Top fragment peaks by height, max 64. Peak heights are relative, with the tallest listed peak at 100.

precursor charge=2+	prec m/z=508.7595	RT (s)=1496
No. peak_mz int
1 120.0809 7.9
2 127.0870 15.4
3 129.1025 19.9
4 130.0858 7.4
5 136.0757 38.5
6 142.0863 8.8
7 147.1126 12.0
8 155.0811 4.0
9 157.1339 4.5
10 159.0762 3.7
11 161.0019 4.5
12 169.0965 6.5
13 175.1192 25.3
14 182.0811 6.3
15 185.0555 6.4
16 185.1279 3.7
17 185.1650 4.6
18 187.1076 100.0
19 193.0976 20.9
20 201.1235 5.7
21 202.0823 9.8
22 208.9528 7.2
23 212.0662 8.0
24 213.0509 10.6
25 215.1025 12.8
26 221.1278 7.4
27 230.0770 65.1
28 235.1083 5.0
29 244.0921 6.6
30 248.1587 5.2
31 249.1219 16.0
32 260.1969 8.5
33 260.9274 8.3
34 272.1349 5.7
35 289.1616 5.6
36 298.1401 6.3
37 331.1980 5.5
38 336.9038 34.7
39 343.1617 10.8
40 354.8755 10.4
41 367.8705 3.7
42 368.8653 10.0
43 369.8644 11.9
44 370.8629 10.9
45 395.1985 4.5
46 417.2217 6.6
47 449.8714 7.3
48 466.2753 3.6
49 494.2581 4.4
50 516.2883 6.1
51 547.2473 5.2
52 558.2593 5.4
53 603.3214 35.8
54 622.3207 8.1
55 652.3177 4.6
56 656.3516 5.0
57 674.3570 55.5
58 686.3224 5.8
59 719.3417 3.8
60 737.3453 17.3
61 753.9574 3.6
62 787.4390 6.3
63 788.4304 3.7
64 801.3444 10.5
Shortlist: {"DNIASVQNR": "very strong, 99%"}
Theoretical neutral mass: 1015.5047 Da
Mass error: -0.2 ppm
Matched intensity: 32%
Backbone bonds with an ion: 7 of 8
Precursor neutral mass: 1015.504 Da
Annotated peaks:
mz,ion
230.0770,b2
674.3570,y6
603.3214,y5
175.1192,y1
343.1617,b3
213.0509,b2-NH3
202.0823,a2
212.0662,b2-H2O
417.2217,y3
787.4390,y7
516.2883,y4
272.1349,y2-NH3
289.1616,y2
656.3516,y6-H2O

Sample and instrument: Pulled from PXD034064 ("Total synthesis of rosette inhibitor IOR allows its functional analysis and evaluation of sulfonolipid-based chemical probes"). enzyme=trypsin.